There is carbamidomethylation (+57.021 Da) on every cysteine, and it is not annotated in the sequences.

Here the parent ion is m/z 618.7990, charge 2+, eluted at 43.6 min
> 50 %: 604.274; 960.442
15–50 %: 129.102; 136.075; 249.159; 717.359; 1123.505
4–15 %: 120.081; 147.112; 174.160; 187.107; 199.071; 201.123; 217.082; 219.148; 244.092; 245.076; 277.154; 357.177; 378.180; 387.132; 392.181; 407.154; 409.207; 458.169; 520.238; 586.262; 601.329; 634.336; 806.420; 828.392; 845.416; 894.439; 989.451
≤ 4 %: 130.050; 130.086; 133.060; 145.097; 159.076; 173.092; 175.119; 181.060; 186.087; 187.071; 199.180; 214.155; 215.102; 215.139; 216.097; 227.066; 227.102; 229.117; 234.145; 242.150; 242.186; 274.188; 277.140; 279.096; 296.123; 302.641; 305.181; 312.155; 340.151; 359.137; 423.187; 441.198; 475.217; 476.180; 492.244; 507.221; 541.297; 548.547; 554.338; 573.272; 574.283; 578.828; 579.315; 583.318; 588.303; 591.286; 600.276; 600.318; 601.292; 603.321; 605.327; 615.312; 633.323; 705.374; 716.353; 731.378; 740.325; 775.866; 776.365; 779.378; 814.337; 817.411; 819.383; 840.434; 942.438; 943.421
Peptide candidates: {"IYDQLPECAK": "50%", "LYDQLPECAK": "50%"}
Leucine and isoleucine cannot be told apart here.
Neutral mass: 1235.583 Da
Fragment assignments, assuming the first:
  129.102 y(1)-18
  130.086 y(1)-17
  136.075 Imm-Y
  147.112 y(1)
  201.123 y(2)-17
  214.155 int QL-28
  216.097 int DQ-28
  227.102 int PE
  242.150 int QL
  244.092 int DQ
  249.159 a(2)
  277.154 b(2)
  279.096 int YD
  302.641 y(5)^2
  357.177 int DQL
  378.180 y(3)
  387.132 int PEC
  392.181 b(3)
  407.154 int YDQ
  458.169 int PECA
  492.244 a(4)
  507.221 y(4)
  520.238 b(4)
  586.262 y(5)-18
  604.274 y(5)
  605.327 a(5)
  615.312 b(5)-18
  633.323 b(5)
  717.359 y(6)
  828.392 y(7)-17
  845.416 y(7)
  942.438 y(8)-18
  943.421 y(8)-17
  960.442 y(8)
  1123.505 y(9)

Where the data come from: This sample is of Candida albicans origin. Experimental condition: strain: SC5314; material: biofilm-derived extracellular vesicles; medium: RPMI 1640 with HEPES; time: 48 h biofilm growth. For digestion, trypsin was used. The spectra were recorded on Q Exactive HF.